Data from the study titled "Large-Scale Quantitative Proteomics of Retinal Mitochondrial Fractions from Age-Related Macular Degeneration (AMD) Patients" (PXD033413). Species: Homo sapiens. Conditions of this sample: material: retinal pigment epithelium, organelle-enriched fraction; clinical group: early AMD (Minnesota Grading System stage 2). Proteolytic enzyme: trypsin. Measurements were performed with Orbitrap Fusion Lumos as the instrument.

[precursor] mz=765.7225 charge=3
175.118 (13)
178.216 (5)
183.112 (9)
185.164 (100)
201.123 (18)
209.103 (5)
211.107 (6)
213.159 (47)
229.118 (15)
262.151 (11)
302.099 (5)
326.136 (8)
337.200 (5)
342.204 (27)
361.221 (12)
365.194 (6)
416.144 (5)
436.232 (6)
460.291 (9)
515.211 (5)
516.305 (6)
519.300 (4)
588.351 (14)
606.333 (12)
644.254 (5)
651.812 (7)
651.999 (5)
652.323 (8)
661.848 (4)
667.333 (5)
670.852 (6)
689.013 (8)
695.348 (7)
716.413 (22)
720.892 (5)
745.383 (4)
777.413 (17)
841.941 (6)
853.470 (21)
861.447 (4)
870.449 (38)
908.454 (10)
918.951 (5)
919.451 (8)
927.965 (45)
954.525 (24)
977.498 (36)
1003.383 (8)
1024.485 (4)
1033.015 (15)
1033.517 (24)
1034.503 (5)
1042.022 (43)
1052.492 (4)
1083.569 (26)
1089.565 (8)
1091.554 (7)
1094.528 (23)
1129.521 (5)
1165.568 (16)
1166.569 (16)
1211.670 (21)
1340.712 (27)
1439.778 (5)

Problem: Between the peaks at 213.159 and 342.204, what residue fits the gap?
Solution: The residue matching the gap of 129.045 is glutamate (E), residue mass 129.043.

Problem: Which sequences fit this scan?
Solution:
  LVEVN(+0.98)GENVEKETHQQVVSR (confidence 99%)

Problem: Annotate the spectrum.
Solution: y1 175.118; y2 262.151; y3 361.221; y4 460.291; y5 588.351; y6 716.413; y7 853.470; y8 954.525; y9 1083.569; y10 1211.670; y10++ 606.333; y11 1340.712; y11++ 670.852; y12 1439.778; y13++ 777.413; y14++ 841.941; y15++ 870.449; y16++ 927.965; y17++ 977.498; y17+++ 651.999; y18++ 1042.022; y19++ 1091.554; b2 213.159; b3 342.204; y11-H2O++ 661.848; y15-H2O++ 861.447; y16-H2O++ 918.951; y16-NH3++ 919.451; y18-H2O++ 1033.015; y18-NH3++ 1033.517; a2 185.164; internal N(+0.98)GEN 416.144